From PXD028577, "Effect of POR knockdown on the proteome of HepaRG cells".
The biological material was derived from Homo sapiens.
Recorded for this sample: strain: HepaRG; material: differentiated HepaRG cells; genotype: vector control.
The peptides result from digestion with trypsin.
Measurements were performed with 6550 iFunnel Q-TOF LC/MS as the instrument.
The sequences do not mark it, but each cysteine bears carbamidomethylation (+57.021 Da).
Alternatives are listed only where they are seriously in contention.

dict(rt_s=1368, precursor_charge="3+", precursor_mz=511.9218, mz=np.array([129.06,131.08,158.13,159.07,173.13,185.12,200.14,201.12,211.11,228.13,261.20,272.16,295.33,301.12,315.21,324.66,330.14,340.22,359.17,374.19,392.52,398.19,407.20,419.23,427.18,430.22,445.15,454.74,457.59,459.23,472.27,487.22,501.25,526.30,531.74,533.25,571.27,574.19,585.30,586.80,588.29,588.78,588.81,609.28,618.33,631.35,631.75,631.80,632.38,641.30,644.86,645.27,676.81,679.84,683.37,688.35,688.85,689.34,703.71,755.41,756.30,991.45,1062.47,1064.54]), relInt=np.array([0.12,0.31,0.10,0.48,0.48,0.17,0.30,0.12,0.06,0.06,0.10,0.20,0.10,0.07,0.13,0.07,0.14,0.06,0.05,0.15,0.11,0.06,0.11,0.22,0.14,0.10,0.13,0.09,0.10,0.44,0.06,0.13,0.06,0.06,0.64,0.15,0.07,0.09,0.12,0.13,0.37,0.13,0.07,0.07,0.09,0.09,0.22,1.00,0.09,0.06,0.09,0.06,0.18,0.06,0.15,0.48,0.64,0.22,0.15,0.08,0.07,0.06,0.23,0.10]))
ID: SAISIAEDEEWKR
Conf.: moderate
Competing matches: SAISLAEDEEWKR - very low
I/L variants: identical fragment masses.
Assigned peaks (first sequence): 131.08 -> a_2, 159.07 -> b_2, 272.16 -> b_3, 374.19 -> y_5++, 472.27 -> b_5, 487.22 -> y_7-H2O++, 531.74 -> y_8++, 588.29 -> y_9++, 618.33 -> y_4, 631.80 -> y_10++, 679.84 -> y_11-NH3++, 688.35 -> y_11++, 688.85 -> y_11++ M+1, 991.45 -> y_7, 1062.47 -> y_8